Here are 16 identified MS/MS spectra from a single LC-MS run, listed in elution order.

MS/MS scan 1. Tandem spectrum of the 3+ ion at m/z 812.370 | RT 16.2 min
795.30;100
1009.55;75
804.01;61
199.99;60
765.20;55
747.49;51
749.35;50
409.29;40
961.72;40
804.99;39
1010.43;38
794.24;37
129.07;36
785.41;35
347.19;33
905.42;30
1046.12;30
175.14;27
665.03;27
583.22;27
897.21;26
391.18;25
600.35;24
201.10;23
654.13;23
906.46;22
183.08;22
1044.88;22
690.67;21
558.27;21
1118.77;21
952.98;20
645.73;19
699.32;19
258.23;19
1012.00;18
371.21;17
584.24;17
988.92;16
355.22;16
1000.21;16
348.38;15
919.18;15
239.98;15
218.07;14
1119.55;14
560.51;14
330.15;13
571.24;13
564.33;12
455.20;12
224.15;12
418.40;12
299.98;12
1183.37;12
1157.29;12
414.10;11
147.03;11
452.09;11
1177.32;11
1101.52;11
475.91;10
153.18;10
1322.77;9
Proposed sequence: AQFAPSDSETNQLHGSSTTEEAK
Match probability: 99%
Other possibilities: nothing close
Formula: C100H155N29O42
Observed mass: 2434.088 Da
Labelled peaks: y19++ at 1009.55 | b8 at 804.01 | b2 at 199.99 | y7 at 765.20 | b8 iso1 at 804.99 | y1-H2O at 129.07 | y3 or b3 at 347.19 | y10 at 1046.12 | y20++ or b20++ at 1044.88 | y21++ at 1118.77 | y2 at 218.07 | b3-NH3 or y3-NH3 at 330.15 | y9++ at 455.20 | y1 at 147.03 | y4 at 475.91

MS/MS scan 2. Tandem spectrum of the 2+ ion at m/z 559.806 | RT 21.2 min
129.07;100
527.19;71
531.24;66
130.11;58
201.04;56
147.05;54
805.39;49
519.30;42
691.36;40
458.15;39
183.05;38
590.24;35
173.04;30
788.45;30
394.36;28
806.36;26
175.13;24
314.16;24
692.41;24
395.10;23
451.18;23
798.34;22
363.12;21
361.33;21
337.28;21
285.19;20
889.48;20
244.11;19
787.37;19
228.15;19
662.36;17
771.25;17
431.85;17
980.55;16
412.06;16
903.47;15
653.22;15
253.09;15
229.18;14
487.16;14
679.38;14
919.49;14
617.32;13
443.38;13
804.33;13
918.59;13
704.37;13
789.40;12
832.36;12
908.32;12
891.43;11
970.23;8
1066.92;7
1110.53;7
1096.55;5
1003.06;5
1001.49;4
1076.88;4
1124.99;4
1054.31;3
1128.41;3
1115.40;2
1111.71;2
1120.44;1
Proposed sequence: EALNTASATLK
Match probability: 99%
Other possibilities: nothing close
Formula: C47H83N13O18
Observed mass: 1117.597 Da
Labelled peaks: y1-H2O at 129.07 | b2 at 201.04 | y1 at 147.05 | y8 at 805.39 | y5 at 519.30 | y7 at 691.36 | b2-H2O at 183.05 | y6 at 590.24 | a2 at 173.04 | y8-H2O++ at 394.36 | y8 iso1 at 806.36 | b3 at 314.16 | y7 iso1 at 692.41 | y3 at 361.33 | y7-H2O++ at 337.28 | y8-H2O at 787.37 | y9 at 918.59

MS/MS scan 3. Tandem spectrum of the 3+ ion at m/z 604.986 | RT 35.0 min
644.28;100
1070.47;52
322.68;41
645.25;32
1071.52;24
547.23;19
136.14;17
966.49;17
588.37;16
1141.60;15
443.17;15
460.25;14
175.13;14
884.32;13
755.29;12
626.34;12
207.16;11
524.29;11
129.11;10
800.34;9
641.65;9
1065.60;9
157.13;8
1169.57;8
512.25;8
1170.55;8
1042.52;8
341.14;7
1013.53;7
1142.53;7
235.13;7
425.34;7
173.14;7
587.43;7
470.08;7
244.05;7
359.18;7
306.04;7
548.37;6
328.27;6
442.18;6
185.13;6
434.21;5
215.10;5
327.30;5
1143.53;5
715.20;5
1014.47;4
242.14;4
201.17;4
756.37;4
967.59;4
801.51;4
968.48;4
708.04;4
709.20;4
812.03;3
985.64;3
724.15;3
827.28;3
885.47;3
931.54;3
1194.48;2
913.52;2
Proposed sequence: IRLENEEEGVPSTAIR
Match probability: 99%
Other possibilities: nothing close
Formula: C76H129N23O28
Observed mass: 1811.936 Da
Labelled peaks: y6 at 644.28 | b9 at 1070.47 | y6++ at 322.68 | y6 iso1 at 645.25 | b9 iso1 at 1071.52 | y5 at 547.23 | y4-NH3 or b7++ at 443.17 | y4 at 460.25 | y1 at 175.13 | b7 at 884.32 | b6 at 755.29 | b5 at 626.34 | y8 at 800.34 | y1-H2O at 157.13 | b10 at 1169.57 | b4 at 512.25 | y3-H2O at 341.14 | b8 at 1013.53 | y3 at 359.18 | y5 iso1 at 548.37 | y4-H2O at 442.18 | b8 iso1 at 1014.47 | a2 at 242.14 | b6 iso1 at 756.37 | y8 iso1 at 801.51 | b7 iso1 at 885.47

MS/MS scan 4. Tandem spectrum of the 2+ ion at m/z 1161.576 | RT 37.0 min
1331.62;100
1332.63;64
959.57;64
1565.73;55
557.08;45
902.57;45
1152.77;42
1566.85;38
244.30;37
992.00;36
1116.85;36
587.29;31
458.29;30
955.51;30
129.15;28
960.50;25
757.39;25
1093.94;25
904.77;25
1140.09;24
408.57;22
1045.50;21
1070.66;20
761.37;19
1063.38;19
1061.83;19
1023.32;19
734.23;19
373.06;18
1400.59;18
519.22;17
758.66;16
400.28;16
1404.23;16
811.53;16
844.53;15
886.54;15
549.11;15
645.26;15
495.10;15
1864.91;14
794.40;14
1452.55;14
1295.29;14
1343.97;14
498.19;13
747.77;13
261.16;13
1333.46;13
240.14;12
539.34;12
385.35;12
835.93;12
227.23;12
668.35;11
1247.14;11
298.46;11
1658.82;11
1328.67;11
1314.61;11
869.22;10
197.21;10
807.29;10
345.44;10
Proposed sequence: SLKEEGISFPSSTPQSTSNTPK
Match probability: 90%
Other possibilities: nothing close
Formula: C99H160N26O38
Organism: Xenopus laevis
Observed mass: 2321.137 Da
Labelled peaks: y13 at 1331.62 | y13 iso1 at 1332.63 | y9 at 959.57 | y15 at 1565.73 | parent-H2O++ at 1152.77 | y15 iso1 at 1566.85 | y2 at 244.30 | b5 at 587.29 | b4 at 458.29 | y1-H2O at 129.15 | y9 iso1 at 960.50 | b7 at 757.39 | b10-H2O at 1070.66 | y20++ at 1061.83 | y7 at 734.23 | b8 at 844.53 | y18 at 1864.91 | y2-NH3 at 227.23 | b16-NH3 at 1658.82 | y13-NH3 at 1314.61

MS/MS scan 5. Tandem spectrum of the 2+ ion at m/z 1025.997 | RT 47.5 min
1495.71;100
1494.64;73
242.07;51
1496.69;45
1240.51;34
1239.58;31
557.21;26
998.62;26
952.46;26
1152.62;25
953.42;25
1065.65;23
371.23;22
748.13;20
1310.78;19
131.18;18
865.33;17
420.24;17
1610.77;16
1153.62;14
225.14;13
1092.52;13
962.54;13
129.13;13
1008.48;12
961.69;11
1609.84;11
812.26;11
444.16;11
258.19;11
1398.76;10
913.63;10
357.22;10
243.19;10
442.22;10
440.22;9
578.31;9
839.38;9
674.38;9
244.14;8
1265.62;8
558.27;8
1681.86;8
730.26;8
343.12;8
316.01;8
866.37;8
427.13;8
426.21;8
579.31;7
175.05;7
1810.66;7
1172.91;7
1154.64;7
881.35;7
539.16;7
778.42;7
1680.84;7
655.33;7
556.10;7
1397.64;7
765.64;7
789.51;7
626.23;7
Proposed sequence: LQEADPSASSLSSSLSASASR
Match probability: 99%
Other possibilities: nothing close
Formula: C82H139N25O36
Organism: Xenopus laevis
Observed mass: 2049.979 Da
Labelled peaks: y16 at 1494.64 | b2 at 242.07 | y13 at 1239.58 | b5 at 557.21 | y10 at 952.46 | y12 at 1152.62 | y11 at 1065.65 | b3 at 371.23 | y16++ at 748.13 | y14 at 1310.78 | y9 at 865.33 | y4 at 420.24 | y12 iso1 at 1153.62 | b2-NH3 at 225.14 | y17 at 1609.84 | b8 at 812.26 | b4 at 442.22 | y6 at 578.31 | y7-NH3 at 674.38 | b5 iso1 at 558.27 | y18 iso1 at 1681.86 | a3 at 343.12 | y3-NH3 at 316.01 | y9 iso1 at 866.37 | y1 at 175.05 | b9-H2O at 881.35 | b5-H2O at 539.16 | y8 at 778.42 | y18 at 1680.84 | y15 at 1397.64 | a6 at 626.23

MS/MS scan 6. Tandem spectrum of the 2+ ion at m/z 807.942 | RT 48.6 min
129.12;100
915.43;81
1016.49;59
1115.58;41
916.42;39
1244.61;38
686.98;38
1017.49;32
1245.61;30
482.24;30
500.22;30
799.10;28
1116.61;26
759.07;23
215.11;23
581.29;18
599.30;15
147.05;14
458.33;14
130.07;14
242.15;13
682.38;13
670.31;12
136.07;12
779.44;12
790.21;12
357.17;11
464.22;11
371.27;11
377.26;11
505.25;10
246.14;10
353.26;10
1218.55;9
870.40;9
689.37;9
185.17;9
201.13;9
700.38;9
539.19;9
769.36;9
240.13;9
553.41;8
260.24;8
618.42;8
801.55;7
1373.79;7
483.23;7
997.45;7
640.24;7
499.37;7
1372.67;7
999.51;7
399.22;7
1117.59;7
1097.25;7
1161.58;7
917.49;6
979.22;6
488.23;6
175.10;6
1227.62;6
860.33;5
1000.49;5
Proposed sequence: ELKEVTPEALQMVK
Match probability: 99%
Other possibilities: nothing close
Formula: C71H123N17O23S
Observed mass: 1613.869 Da
Labelled peaks: y1-H2O at 129.12 | y8 at 915.43 | y9 at 1016.49 | y10 at 1115.58 | y8 iso1 at 916.42 | y11 at 1244.61 | y12++ at 686.98 | y9 iso1 at 1017.49 | y11 iso1 at 1245.61 | b4-H2O at 482.24 | b4 at 500.22 | parent-H2O++ at 799.10 | y10 iso1 at 1116.61 | a2 at 215.11 | b5-H2O at 581.29 | b5 at 599.30 | y1 at 147.05 | y8++ at 458.33 | b6-H2O at 682.38 | b7-H2O at 779.44 | b3 at 371.27 | y3 at 377.26 | y4 at 505.25 | y2 at 246.14 | b3-H2O at 353.26 | y6 at 689.37 | b6 at 700.38 | a7 at 769.36 | y5 at 618.42 | y12 iso1 at 1373.79 | b9 at 997.45 | b9++ at 499.37 | y12 at 1372.67 | y9-NH3 at 999.51 | b7++ at 399.22 | y4-NH3 at 488.23 | y11-NH3 at 1227.62 | y9-NH3 iso1 at 1000.49

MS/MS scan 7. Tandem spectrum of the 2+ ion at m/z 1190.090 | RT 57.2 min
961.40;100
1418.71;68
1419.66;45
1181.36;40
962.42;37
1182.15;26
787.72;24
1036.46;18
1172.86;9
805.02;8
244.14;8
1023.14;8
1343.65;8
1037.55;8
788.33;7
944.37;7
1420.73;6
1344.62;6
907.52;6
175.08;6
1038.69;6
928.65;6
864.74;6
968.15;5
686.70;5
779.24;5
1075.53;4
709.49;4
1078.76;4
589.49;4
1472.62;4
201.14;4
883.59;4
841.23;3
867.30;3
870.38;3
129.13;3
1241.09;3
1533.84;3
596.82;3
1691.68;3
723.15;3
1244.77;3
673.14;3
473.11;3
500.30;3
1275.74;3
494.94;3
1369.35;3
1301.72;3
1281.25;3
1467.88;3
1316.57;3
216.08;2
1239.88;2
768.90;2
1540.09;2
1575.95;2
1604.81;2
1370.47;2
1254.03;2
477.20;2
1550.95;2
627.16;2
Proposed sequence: RMATEVSADPLGDEWKGYVVR
Match probability: 85%
Other possibilities: other, probability 15%
Formula: C104H163N29O33S
Organism: Xenopus laevis
Observed mass: 2378.165 Da
Labelled peaks: b9 at 961.40 | y12 at 1418.71 | y12 iso1 at 1419.66 | parent-H2O++ at 1181.36 | b9 iso1 at 962.42 | y8 at 1036.46 | b13 at 1343.65 | y8 iso1 at 1037.55 | b9-NH3 at 944.37 | b13 iso1 at 1344.62 | y7 at 907.52 | y1 at 175.08 | b14 at 1472.62 | a1 at 129.13 | y13 at 1533.84 | y14 at 1604.81

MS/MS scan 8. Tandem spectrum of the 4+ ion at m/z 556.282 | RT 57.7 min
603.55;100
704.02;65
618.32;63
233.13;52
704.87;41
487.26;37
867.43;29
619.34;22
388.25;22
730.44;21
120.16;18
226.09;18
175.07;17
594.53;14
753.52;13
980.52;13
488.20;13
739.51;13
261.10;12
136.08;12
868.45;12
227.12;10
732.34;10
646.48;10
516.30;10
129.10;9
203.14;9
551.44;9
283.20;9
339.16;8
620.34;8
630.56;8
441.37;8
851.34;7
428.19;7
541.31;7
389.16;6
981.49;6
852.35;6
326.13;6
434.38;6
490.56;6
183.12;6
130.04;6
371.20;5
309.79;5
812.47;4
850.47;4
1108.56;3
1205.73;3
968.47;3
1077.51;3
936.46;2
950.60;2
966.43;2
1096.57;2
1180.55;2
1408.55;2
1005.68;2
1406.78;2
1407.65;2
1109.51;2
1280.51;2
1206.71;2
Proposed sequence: FYQHKFPEVDDVVMVNVR
Match probability: 99%
Other possibilities: nothing close
Formula: C102H152N26O28S
Observed mass: 2221.099 Da
Labelled peaks: b11++ at 704.02 | y5 at 618.32 | y4 at 487.26 | y5 iso1 at 619.34 | y3 at 388.25 | y1 at 175.07 | b12++ at 753.52 | y4 iso1 at 488.20 | imm. Y at 136.08 | b10++ at 646.48 | a2 at 283.20 | b6 at 851.34 | y3 iso1 at 389.16 | y3-NH3 at 371.20 | y5++ at 309.79 | b8 at 1077.51

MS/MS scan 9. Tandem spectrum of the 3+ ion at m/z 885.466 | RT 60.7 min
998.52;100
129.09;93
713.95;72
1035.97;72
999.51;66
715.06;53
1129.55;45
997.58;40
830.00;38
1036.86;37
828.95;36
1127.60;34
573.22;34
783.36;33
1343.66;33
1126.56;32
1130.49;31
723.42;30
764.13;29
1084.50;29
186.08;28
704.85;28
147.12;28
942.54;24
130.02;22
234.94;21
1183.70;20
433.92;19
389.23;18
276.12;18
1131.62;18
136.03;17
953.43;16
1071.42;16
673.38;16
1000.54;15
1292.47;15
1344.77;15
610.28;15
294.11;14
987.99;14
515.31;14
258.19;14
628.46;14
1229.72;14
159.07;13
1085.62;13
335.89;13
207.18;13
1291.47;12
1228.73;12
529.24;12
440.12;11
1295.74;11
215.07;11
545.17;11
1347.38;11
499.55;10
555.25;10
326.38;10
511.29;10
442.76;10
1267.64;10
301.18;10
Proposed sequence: NRSNTPITLEGKDVMPEVNAVLEK
Match probability: 99%
Other possibilities: nothing close
Formula: C113H192N32O39S
Organism: Xenopus laevis
Observed mass: 2653.376 Da
Labelled peaks: y9 at 998.52 | y1-H2O at 129.09 | b13++ at 713.95 | y9 iso1 at 999.51 | y10 at 1129.55 | b9 at 997.58 | b15++ at 828.95 | b5 at 573.22 | b7 at 783.36 | y12 at 1343.66 | b10 at 1126.56 | y10 iso1 at 1130.49 | b20++ at 1084.50 | b13-H2O++ at 704.85 | y1 at 147.12 | b11 or y22-H2O++ at 1183.70 | y3 at 389.23 | y2 at 276.12 | b2++ at 136.03 | y6 at 673.38 | y12 iso1 at 1344.77 | b17+++ at 628.46 | b6++ at 335.89 | y11 at 1228.73 | b5-H2O at 555.25 | b8++ at 442.76

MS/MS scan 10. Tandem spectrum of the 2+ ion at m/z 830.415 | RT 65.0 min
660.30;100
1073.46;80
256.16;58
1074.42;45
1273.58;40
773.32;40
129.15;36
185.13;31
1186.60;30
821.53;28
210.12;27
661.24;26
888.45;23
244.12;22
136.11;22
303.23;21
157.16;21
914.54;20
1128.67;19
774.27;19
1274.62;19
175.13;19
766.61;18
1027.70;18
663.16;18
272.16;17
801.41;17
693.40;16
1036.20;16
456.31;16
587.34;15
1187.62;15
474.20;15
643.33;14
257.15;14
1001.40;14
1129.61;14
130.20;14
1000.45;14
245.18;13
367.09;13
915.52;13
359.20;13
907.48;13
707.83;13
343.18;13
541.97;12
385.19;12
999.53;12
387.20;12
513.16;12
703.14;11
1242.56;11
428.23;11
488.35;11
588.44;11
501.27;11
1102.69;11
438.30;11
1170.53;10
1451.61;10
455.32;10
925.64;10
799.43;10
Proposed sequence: AIAMSLGQDIPMEQR
Match probability: 99%
Other possibilities: nothing close
Formula: C69H118N20O23S2
Observed mass: 1658.815 Da
Labelled peaks: y5 at 660.30 | y9 at 1073.46 | b3 at 256.16 | y9 iso1 at 1074.42 | y11 at 1273.58 | y6 at 773.32 | b2 at 185.13 | y10 at 1186.60 | parent-H2O++ at 821.53 | y5 iso1 at 661.24 | y7 at 888.45 | y2 at 303.23 | a2 or y1-H2O at 157.16 | y6 iso1 at 774.27 | y11 iso1 at 1274.62 | y1 at 175.13 | b5-H2O at 456.31 | b6 at 587.34 | y10 iso1 at 1187.62 | b5 at 474.20 | y5-NH3 at 643.33 | b10 at 1000.45 | a4 at 359.20 | b4 at 387.20

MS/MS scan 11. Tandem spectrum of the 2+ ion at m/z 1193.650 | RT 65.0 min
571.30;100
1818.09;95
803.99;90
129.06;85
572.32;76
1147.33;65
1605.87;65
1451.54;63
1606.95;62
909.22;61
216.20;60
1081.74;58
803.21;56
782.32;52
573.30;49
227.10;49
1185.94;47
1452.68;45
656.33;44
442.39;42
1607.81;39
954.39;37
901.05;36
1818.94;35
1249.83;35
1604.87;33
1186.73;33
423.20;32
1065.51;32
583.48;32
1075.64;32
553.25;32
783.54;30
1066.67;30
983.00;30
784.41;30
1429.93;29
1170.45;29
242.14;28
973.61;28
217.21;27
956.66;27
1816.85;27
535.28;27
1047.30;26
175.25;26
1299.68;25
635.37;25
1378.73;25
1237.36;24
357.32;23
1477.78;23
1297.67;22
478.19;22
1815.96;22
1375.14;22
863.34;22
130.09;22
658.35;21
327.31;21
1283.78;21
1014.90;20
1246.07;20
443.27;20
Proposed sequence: LLSKEPNPPIDEVINAPGVVER
Match probability: 90%
Other possibilities: nothing close
Formula: C106H176N28O34
Organism: Xenopus laevis
Observed mass: 2385.285 Da
Labelled peaks: b5 at 571.30 | y15++ at 803.21 | b7 at 782.32 | b2 at 227.10 | y6 at 656.33 | b4 at 442.39 | y9 at 954.39 | y15 at 1604.87 | b5-H2O at 553.25 | y17 iso1 at 1816.85 | y1 at 175.25 | y12 at 1297.67 | y17 at 1815.96

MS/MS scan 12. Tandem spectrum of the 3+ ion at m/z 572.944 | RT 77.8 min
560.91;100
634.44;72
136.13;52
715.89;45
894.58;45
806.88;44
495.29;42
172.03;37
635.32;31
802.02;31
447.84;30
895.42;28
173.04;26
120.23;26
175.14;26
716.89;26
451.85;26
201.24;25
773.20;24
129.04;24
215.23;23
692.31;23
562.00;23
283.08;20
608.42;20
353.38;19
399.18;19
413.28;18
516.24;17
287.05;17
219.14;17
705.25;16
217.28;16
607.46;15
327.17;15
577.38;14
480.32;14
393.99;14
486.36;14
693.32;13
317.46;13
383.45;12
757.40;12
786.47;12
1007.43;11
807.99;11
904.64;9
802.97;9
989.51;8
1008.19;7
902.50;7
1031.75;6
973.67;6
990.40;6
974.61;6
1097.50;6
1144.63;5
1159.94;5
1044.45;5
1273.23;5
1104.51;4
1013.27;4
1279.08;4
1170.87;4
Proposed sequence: NGDYFMSPLDFVRR
Match probability: 99%
Other possibilities: nothing close
Formula: C77H113N21O22S
Observed mass: 1715.810 Da
Labelled peaks: y9++ at 560.91 | y10++ at 634.44 | imm. Y at 136.13 | y11++ at 715.89 | y8++ at 495.29 | b2 at 172.03 | y13++ at 802.02 | b8-H2O++ at 447.84 | imm. F at 120.23 | y1 at 175.14 | y7++ at 451.85 | y12++ at 773.20 | y5 at 692.31 | b7-H2O++ at 399.18 | y3-NH3 at 413.28 | y12+++ at 516.24 | b3 at 287.05 | y4 at 577.38 | y8-H2O++ at 486.36 | y5 iso1 at 693.32 | b9-H2O at 1007.43 | y8 at 989.51 | y7 at 902.50 | y8 iso1 at 990.40

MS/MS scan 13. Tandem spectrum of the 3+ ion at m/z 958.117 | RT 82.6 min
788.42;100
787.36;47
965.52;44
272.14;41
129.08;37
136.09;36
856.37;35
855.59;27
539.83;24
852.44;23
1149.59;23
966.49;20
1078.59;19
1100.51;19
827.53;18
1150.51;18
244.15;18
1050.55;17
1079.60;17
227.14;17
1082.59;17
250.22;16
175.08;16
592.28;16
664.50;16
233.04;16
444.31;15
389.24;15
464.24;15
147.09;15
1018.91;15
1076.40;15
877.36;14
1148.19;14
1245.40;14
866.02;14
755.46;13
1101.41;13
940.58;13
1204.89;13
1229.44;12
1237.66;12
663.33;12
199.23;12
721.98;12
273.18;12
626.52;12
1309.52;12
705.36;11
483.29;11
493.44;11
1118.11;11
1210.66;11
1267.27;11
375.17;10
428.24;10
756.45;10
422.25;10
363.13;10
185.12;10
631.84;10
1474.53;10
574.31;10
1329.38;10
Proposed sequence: RTGIYGGFLLASYDEESEEYQTICK
Match probability: 99%
Other possibilities: nothing close
Formula: C127H190N30O44S
Observed mass: 2871.329 Da
Labelled peaks: b9 at 965.52 | a1 or y1-H2O at 129.08 | imm. Y at 136.09 | b10++ at 539.83 | b8 at 852.44 | b11 at 1149.59 | b9 iso1 at 966.49 | b10 at 1078.59 | y9 at 1100.51 | b11 iso1 at 1150.51 | b19-H2O++ or a10 at 1050.55 | y2 at 250.22 | y5 at 592.28 | y2-NH3 at 233.04 | y4 at 464.24 | y1 at 147.09 | y6 at 755.46 | y9 iso1 at 1101.41 | y10 at 1229.44 | b7 at 705.36 | b9++ at 483.29 | b4 at 428.24 | y3 at 363.13 | b5-NH3 or y5-H2O at 574.31

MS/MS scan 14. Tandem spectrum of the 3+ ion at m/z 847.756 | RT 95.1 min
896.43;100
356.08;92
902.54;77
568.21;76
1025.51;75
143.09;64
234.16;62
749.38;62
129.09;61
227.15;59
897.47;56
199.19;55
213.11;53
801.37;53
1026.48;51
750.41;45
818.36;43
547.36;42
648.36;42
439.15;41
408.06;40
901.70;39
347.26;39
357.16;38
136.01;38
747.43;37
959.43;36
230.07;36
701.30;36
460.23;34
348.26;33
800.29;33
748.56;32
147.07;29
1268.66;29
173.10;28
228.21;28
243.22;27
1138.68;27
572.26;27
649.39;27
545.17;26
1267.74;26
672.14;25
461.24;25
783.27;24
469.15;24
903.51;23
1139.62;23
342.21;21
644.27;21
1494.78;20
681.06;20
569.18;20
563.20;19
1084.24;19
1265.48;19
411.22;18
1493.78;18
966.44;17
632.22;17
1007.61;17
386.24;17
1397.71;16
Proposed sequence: FVTQSSSVPDPEELEFTTSLISK
Match probability: 99%
Other possibilities: nothing close
Formula: C113H177N25O41
Observed mass: 2540.246 Da
Labelled peaks: y8 at 896.43 | y9 at 1025.51 | y2 at 234.16 | y7 at 749.38 | y1-H2O at 129.09 | y8 iso1 at 897.47 | y9 iso1 at 1026.48 | b8-H2O at 818.36 | y5 at 547.36 | y6 at 648.36 | y3 at 347.26 | y13++ at 747.43 | y4 at 460.23 | y1 at 147.07 | y10 at 1138.68 | b5-H2O at 545.17 | y11 at 1267.74 | y10 iso1 at 1139.62 | y13 iso1 at 1494.78 | b5 at 563.20 | y13 at 1493.78 | b6-H2O at 632.22

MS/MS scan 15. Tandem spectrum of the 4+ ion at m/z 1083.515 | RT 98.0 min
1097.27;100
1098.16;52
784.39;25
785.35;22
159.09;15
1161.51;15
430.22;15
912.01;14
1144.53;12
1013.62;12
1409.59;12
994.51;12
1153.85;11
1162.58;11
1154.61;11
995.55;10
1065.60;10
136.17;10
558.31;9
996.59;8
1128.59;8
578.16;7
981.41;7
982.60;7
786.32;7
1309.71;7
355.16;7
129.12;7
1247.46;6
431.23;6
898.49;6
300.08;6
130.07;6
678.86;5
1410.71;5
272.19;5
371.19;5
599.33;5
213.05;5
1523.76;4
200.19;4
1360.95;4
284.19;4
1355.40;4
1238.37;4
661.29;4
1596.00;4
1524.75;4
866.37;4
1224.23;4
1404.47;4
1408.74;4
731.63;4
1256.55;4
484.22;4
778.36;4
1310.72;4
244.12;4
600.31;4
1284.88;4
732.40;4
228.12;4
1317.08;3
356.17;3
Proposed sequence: QVQVHWGYYPDSYDTWIPASDLDADVEDAPIPEKPWK
Match probability: 99%
Other possibilities: nothing close
Formula: C201H280N46O62
Organism: Xenopus laevis
Observed mass: 4330.031 Da
Labelled peaks: y20++ at 1097.27 | y6 at 784.39 | imm. W at 159.09 | b9 at 1161.51 | y3 at 430.22 | y16++ at 912.01 | b9-NH3 or y21-H2O++ at 1144.53 | b16++ at 1013.62 | y8 at 994.51 | y21++ or b19++ at 1153.85 | y9 at 1065.60 | imm. Y at 136.17 | y4 at 558.31 | b8-NH3 at 981.41 | y11 at 1309.71 | y1-H2O at 129.12 | y3 iso1 at 431.23 | y13 at 1523.76 | a2 at 200.19 | y13 iso1 at 1524.75 | y12 at 1408.74 | b6 at 778.36 | y11 iso1 at 1310.72 | b2 at 228.12 | b3 at 356.17

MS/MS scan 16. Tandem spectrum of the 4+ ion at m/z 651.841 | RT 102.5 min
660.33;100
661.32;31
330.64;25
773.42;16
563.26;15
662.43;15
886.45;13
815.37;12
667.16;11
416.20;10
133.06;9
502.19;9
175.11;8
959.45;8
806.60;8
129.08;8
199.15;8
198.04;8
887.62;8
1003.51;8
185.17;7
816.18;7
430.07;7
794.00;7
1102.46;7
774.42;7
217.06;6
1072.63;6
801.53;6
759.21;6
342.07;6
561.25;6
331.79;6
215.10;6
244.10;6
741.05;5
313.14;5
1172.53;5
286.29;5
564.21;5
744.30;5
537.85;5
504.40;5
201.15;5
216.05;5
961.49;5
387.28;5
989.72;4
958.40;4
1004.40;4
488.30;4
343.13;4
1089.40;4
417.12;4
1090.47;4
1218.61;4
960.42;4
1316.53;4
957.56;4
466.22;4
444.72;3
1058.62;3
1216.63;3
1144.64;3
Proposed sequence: ESNPPHSDLLQDVNTALIPFLQR
Match probability: 99%
Other possibilities: nothing close
Formula: C115H182N32O37
Observed mass: 2603.335 Da
Labelled peaks: y5 at 660.33 | y5 iso1 at 661.32 | y5++ at 330.64 | y6 at 773.42 | y4 at 563.26 | y7 at 886.45 | b15-H2O++ at 815.37 | b12++ at 667.16 | y3 at 416.20 | y1 at 175.11 | b9-H2O at 959.45 | y7 iso1 at 887.62 | y6 iso1 at 774.42 | b2 at 217.06 | b3-H2O at 313.14 | y10 at 1172.53 | y4 iso1 at 564.21 | y6++ at 387.28 | b11 at 1218.61 | b12-NH3 at 1316.53 | y8 at 957.56 | y9 at 1058.62

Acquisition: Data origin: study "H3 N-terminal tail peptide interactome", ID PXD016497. Sample from Xenopus laevis. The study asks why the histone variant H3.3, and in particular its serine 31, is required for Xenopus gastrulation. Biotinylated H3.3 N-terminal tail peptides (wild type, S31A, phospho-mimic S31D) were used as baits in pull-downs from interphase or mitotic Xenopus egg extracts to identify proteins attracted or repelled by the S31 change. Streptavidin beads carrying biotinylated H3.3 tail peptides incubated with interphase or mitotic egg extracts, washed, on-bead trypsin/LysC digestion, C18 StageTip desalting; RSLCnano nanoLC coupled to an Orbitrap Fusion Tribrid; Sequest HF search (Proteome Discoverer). Sample details: material: egg extract; extract: biotinylated H3.3 N-terminal tail peptide pull-down, streptavidin beads. The proteins had been digested by trypsin. Spectra were acquired by HCD fragmentation. Fragment masses are of low resolution, good to about 0.5 m/z.